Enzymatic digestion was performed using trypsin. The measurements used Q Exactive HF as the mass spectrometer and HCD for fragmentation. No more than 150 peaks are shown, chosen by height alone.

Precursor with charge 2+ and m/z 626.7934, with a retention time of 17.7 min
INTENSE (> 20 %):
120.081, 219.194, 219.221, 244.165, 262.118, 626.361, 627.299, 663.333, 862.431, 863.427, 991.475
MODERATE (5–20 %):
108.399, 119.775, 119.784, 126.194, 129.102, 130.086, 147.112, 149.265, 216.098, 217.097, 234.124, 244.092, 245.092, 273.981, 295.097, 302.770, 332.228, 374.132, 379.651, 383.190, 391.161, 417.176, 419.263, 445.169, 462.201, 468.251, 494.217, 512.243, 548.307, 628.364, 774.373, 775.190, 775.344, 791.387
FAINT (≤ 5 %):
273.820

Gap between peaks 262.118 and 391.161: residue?
That is a gap of 129.043, so it matches glutamate (E) (residue mass 129.043).

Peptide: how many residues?
The peptide has 10 residues.

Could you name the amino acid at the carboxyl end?
Lysine [K].

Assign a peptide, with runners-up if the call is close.
- FNEAQDESK[Carbamidomethyl]K (90%)

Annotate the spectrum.
147.112: y1
332.228: y2
419.263: y3
548.307: y4
663.333: y5
791.387: y6
862.431: y7
991.475: y8
262.118: b2
391.161: b3
462.201: b4
129.102: y1-H2O
130.086: y1-NH3
774.373: y6-NH3
245.092: b2-NH3
374.132: b3-NH3
445.169: b4-NH3
234.124: a2
216.098: int NE-CO
244.092: int NE
120.081: imm(F)
863.427: y7 iso1

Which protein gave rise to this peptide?
ATP synthase subunit alpha, mitochondrial (blw, P35381), residues 231 to 240.

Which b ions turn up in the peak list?
b2, b3 and b4.

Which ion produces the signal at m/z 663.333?
That peak, m/z 663.333, is y5: the last 5 residues (DESKK), charge 1+.

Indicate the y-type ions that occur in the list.
y1, y2, y3, y4, y5, y6, y7 and y8.